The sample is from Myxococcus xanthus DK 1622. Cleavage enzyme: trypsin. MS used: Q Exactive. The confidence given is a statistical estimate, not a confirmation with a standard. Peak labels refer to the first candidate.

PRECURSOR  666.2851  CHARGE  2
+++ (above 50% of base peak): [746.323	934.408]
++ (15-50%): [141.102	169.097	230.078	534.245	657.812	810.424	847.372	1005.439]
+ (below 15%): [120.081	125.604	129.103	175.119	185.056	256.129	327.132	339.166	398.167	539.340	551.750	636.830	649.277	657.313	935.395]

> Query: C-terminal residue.
Arginine [R].

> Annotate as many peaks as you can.
internal PA-CO 141.102 | internal PA 169.097 | y1 175.119 | b2 230.078 | internal PAS 256.129 | b3 327.132 | b4 398.167 | y4 534.245 | y10^2 551.750 | y5 649.277 | y6 746.323 | y7 847.372 | y8 934.408 | y9 1005.439

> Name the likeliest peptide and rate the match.
1. DNPASTPDQAC[+57.0215]R [almost certain]

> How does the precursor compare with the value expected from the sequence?
The m/z should be 666.2859 in theory, so the error is -1.1 ppm.

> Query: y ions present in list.
y1, y4, y5, y6, y7, y8, y9 and y10.

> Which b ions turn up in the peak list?
b2, b3 and b4.

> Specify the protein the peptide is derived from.
Pilus biogenesis operon protein (MXAN_0362, Q1DFD7), residues 401 to 412.